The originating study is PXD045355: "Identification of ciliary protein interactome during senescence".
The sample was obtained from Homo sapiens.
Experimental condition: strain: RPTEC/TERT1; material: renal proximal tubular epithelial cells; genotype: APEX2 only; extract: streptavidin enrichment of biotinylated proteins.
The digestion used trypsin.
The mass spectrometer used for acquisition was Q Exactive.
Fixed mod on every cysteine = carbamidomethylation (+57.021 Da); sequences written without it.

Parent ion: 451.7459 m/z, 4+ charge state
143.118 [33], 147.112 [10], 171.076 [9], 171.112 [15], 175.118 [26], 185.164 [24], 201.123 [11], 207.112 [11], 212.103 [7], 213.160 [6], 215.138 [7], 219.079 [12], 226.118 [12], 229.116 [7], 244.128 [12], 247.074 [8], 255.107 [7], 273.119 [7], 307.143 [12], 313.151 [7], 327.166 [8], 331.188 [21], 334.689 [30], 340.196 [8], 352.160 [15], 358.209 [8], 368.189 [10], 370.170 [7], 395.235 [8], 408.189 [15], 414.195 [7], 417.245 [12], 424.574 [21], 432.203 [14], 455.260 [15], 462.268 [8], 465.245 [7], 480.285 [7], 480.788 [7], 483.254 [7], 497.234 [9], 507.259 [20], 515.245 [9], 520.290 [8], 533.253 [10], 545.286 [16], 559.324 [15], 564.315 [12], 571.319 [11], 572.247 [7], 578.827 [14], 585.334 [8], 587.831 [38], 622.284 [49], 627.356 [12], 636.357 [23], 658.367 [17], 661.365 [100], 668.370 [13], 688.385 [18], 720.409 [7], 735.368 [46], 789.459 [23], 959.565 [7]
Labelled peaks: 175.118 = y1 +R | 417.245 = y3 +LE | 564.315 = y4 +F | 661.365 = y5 +P | 331.188 = y5++ | 789.459 = y6 +K | 395.235 = y6++ | 959.565 = y8 +GI | 480.285 = y8++ | 559.324 = y10++ +GT | 587.831 = y11++ +G | 636.357 = y12++ +P | 424.574 = y12+++ | 244.128 = b2 +DK | 432.203 = b4 +ST | 533.253 = b5 +T | 578.827 = y11-H2O++ | 627.356 = y12-H2O++ | 226.118 = b2-H2O | 313.151 = b3-H2O | 414.195 = b4-H2O | 515.245 = b5-H2O | 307.143 = b6-NH3++ | 143.118 = int GI-CO | 171.112 = int GI | 212.103 = int PGG | 273.119 = int GGTG | 358.209 = int PFL | 370.170 = int PGGTG | 483.254 = int PGGTGI | 480.788 = y8++ M+1
Proposed sequence: DKSTTPGGTGIKPFLER [very high]
Chemical formula: C79H130N22O26 | Theoretical neutral mass: 1802.9527 Da | Bonds covered: 11 of 16 | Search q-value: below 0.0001 | Organism: Homo sapiens